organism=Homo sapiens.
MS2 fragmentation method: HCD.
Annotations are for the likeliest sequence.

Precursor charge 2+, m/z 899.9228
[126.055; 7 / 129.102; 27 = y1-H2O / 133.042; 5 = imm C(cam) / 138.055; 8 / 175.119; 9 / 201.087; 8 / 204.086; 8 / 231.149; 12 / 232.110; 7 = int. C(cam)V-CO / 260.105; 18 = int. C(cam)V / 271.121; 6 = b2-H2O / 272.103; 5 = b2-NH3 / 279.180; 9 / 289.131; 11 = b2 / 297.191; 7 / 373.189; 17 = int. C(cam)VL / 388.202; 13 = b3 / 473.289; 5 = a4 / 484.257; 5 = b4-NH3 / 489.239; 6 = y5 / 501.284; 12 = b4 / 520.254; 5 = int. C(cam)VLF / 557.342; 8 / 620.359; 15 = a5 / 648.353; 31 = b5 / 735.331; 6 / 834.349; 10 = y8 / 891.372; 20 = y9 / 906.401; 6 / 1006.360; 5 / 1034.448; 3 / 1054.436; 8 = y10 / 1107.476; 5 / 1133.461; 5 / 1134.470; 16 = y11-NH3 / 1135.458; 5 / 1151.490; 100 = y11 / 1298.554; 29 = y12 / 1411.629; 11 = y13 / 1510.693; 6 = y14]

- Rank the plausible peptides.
  KC(cam)VLFPYGGC(cam)QGNGNK
Reliability: almost certain, 99%
Other contenders: none found